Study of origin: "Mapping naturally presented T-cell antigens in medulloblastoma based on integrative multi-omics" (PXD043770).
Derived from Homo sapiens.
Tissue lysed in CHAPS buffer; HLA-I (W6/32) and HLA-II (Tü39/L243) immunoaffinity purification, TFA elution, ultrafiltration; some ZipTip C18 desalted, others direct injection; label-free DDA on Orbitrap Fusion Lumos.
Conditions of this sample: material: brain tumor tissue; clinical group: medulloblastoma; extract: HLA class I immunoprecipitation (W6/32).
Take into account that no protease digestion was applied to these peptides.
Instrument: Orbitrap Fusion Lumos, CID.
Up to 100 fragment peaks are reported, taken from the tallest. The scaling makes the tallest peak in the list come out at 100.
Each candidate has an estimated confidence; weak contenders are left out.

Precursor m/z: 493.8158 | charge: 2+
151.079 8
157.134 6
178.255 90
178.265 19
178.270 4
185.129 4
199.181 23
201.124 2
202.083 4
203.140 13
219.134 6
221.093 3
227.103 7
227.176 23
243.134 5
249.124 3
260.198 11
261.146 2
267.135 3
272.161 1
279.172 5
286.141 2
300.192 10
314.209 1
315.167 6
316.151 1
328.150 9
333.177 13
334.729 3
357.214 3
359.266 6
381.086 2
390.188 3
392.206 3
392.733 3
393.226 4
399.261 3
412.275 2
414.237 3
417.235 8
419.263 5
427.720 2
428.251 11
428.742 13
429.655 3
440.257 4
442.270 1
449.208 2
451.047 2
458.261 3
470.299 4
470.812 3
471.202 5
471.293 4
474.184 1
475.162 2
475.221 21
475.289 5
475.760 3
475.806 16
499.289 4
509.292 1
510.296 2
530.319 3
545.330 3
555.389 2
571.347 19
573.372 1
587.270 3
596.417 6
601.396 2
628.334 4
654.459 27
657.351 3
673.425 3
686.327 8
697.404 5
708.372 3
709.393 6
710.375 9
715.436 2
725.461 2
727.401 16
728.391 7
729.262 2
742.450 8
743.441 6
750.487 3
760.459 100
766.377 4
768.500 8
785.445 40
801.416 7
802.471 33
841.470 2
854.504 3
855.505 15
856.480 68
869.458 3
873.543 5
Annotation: [(760.459, "y7"), (654.459, "b6"), (227.176, "b2"), (199.181, "a2"), (333.177, "y3"), (768.500, "b7"), (742.450, "y7-H2O"), (315.167, "y3-H2O"), (219.134, "y2"), (419.263, "b8-H2O^2"), (873.543, "y8"), (673.425, "y6"), (414.237, "y4-H2O"), (750.487, "b7-H2O"), (545.330, "y5"), (201.124, "y2-H2O"), (555.389, "b5"), (316.151, "y3-NH3"), (314.209, "b3")]
Best hit: ILSKLVNSL
Certainty: secure, 99%
Alternative assignments: none
PTMs: none
Molecular formula: C45H83N11O13
Monoisotopic mass: 985.6172 Da
Share of listed intensity explained: 27%
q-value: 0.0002
Protein: Transgelin (TAGLN, Q01995)
Organism: Homo sapiens
Neutral mass: 985.617 Da
Probable second peptide in the scan: KLSEIDVAL (2+, m/z 494.29): y2 203.140, y4 417.235, b4 458.261, y5 530.319, b5 571.347, b7 785.445, b8 856.480